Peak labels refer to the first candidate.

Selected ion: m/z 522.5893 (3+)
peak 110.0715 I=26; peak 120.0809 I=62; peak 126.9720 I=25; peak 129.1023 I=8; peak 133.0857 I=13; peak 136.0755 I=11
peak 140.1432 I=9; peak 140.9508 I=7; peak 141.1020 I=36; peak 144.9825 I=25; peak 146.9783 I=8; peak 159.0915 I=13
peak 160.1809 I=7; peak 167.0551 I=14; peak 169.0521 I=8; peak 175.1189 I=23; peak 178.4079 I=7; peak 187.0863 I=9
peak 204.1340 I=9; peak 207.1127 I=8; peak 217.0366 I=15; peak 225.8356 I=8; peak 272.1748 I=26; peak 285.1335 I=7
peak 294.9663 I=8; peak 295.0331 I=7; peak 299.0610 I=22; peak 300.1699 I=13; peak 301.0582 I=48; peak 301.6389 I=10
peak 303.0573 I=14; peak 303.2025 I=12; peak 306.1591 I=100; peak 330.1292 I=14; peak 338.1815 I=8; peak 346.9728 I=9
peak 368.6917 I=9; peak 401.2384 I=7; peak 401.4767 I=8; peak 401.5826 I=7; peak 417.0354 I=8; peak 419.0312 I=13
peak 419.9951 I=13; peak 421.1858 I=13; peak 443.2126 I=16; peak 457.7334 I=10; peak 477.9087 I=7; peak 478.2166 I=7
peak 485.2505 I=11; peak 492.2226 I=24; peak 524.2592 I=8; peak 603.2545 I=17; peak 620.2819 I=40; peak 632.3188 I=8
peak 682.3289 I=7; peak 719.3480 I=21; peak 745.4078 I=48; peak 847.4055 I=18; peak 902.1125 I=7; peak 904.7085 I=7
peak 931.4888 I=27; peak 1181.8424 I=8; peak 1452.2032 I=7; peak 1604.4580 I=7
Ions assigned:
m/z 175.1189: y1 +R
m/z 306.1591: y2 +M
m/z 421.1858: y3 +D
m/z 492.2226: y4 +A
m/z 620.2819: y5 +Q
m/z 485.2505: b4
m/z 632.3188: b5 +F
m/z 719.3480: b6 +S
m/z 847.4055: b7 +Q
m/z 603.2545: y5-NH3
m/z 301.6389: y5-H2O^2
m/z 207.1127: a2
m/z 338.1815: internal-SLH
m/z 110.0715: imm H
m/z 120.0809: imm F
Plausible peptides:
#1 FSLHFSQVQADMR (confidence 99%)
Modifications: none
Chemical formula: C69H104N20O20S
Theoretical neutral mass: 1564.7456 Da
Intensity explained: 38%
Backbone bonds with an ion: 9 of 12
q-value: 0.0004
Species: Phaffia rhodozyma
Observed mass: 1564.746 Da
Residues the ladder does not order: F1-H4

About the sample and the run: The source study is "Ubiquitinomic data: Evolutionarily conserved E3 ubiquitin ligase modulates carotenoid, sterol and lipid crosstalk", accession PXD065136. Organism of origin: Phaffia rhodozyma. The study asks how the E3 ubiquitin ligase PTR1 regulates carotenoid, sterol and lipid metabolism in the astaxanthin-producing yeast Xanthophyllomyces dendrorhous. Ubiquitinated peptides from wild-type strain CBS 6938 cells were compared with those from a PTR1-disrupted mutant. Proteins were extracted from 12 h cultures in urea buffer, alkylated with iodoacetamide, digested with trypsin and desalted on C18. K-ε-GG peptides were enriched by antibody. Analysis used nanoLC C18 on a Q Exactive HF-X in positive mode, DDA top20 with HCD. Enzymatic digestion was performed using trypsin. Note that the data were acquired on Q Exactive HF-X with HCD fragmentation.